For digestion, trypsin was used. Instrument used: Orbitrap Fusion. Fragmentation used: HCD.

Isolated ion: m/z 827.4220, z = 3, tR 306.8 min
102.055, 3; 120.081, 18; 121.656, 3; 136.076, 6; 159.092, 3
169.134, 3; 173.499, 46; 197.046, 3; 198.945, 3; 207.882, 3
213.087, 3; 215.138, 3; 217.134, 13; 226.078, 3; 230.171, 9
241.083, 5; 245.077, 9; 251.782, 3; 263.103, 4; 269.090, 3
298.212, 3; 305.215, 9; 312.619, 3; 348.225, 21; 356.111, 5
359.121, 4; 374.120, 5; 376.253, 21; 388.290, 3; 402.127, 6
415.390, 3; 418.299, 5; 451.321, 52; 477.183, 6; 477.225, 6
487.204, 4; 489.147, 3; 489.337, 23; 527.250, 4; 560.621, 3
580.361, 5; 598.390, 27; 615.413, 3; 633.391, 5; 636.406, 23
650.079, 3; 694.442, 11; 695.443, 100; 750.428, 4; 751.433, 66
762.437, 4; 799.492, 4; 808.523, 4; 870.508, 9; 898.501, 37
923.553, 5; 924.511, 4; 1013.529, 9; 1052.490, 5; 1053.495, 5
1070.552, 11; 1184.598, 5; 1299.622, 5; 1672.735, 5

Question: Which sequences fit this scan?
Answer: (+304.21)-ALFDFN(+0.98)GNDEEDLPFK(+304.21) (high, 99%)

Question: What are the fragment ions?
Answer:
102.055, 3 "Imm-E"; 120.081, 18 "Imm-F"; 121.656, 3 "none"; 136.076, 6 "none"; 159.092, 3 "none"
169.134, 3 "none"; 173.499, 46 "none"; 197.046, 3 "none"; 198.945, 3 "none"; 207.882, 3 "none"
213.087, 3 "none"; 215.138, 3 "none"; 217.134, 13 "none"; 226.078, 3 "none"; 230.171, 9 "none"
241.083, 5 "none"; 245.077, 9 "internal-DE"; 251.782, 3 "none"; 263.103, 4 "internal-FD"; 269.090, 3 "none"
298.212, 3 "none"; 305.215, 9 "cleaved tag"; 312.619, 3 "none"; 348.225, 21 "y3(2+)"; 356.111, 5 "internal-DEE-H2O"
359.121, 4 "internal-NDE"; 374.120, 5 "internal-DEE"; 376.253, 21 "b1"; 388.290, 3 "none"; 402.127, 6 "internal-N(+0.98)GND"
415.390, 3 "none"; 418.299, 5 "none"; 451.321, 52 "y1"; 477.183, 6 "none"; 477.225, 6 "none"
487.204, 4 "internal-EEDL"; 489.147, 3 "internal-DEED"; 489.337, 23 "b2"; 527.250, 4 "none"; 560.621, 3 "none"
580.361, 5 "none"; 598.390, 27 "y2"; 615.413, 3 "none"; 633.391, 5 "none"; 636.406, 23 "b3"
650.079, 3 "none"; 694.442, 11 "none"; 695.443, 100 "y3"; 750.428, 4 "none"; 751.433, 66 "b4"
762.437, 4 "none"; 799.492, 4 "none"; 808.523, 4 "y4"; 870.508, 9 "a5"; 898.501, 37 "b5"
923.553, 5 "y5"; 924.511, 4 "none"; 1013.529, 9 "b6"; 1052.490, 5 "none"; 1053.495, 5 "none"
1070.552, 11 "b7"; 1184.598, 5 "b8"; 1299.622, 5 "b9"; 1672.735, 5 "b12"